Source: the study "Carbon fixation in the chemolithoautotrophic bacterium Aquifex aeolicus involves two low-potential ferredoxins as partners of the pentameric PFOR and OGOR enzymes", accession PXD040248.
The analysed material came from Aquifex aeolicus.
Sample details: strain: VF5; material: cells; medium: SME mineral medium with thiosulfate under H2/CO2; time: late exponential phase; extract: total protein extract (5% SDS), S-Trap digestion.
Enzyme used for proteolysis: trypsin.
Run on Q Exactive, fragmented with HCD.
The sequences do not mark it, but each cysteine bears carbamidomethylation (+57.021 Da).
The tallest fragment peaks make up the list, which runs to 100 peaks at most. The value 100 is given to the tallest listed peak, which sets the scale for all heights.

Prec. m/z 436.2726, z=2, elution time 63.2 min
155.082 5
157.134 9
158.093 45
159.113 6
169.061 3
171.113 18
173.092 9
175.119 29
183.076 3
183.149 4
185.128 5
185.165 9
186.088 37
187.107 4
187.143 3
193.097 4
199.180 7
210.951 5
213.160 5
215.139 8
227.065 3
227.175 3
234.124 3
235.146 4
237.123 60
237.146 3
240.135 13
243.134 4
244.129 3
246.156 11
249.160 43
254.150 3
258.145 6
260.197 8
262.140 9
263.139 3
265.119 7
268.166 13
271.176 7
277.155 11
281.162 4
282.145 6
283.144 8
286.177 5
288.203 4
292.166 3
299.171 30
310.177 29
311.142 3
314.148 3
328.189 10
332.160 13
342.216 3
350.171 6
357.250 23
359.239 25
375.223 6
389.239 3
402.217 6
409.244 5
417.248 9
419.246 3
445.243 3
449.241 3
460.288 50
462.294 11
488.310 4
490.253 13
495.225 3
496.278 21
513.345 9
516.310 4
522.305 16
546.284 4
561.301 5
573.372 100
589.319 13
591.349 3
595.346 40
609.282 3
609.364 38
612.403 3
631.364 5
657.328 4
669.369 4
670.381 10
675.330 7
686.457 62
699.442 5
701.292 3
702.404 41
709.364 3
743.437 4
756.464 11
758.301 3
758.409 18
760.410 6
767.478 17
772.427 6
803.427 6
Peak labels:
175.12 → y(1) +R
288.20 → y(2) +I
359.24 → y(3) +A
460.29 → y(4) +T
573.37 → y(5) +I
686.46 → y(6) +I
186.09 → b(2) +NA
299.17 → b(3) +I
342.22 → y(3)-NH3
169.06 → b(2)-NH3
281.16 → b(3)-H2O
282.15 → b(3)-NH3
496.28 → b(5)-NH3
158.09 → a(2)
271.18 → a(3)
268.17 → int ITA-H2O
286.18 → int ITA
Matches: {"NAIITAIR": 0.99}
Modifications: none; Calculated mass: 870.5287 Da; Bond coverage: 6 of 7; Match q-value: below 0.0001; Order not fixed by the main ion series: N1-A2